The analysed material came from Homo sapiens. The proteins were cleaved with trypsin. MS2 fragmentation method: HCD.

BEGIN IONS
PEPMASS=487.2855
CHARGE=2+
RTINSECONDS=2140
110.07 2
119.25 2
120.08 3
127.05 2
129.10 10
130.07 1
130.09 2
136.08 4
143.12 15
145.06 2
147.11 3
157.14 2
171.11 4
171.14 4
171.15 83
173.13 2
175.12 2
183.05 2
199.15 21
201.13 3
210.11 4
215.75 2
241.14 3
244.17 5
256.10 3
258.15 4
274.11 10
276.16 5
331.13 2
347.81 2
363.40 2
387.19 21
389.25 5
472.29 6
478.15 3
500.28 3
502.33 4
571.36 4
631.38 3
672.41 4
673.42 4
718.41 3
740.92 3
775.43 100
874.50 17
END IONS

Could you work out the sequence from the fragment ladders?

The uncharged mass of the precursor at m/z 487.2855 (2+) is 972.556 Da.

Take water plus a proton (19.018) as the start and read the y series from the C-terminus:
y1 147.11: +128.09 = K
y2 276.16: +129.05 = maybe E
y3 389.25: +113.09 = L/I
y4 502.33: +113.08 = L/I
y5 631.38: +129.05 = E
y6 718.41: +87.03 = S
y7 775.43: +57.02 = G
y8 874.50: +99.07 = V
Step from the final y ion to the whole peptide (MH+): 99.06 = V

These steps get as far as VVGSELL<129.05>K, leaving the gaps open. L is written for L/I.

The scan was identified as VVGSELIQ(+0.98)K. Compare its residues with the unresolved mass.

Q(+0.98) weighs 129.043, for the gap of 129.05.
Calculated mass 972.549 Da; observed 972.556 Da.

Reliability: 99%
Annotated peaks: 147.11: y1, 276.16: y2, 389.25: y3, 502.33: y4, 631.38: y5, 718.41: y6, 775.43: y7, 874.50: y8, 199.15: b2, 129.10: y1-H2O, 130.09: y1-NH3, 258.15: y2-H2O, 171.15: a2, 127.05: int GS-H2O, 145.06: int GS, 256.10: int GSE-H2O, 274.11: int GSE, 387.19: int GSEL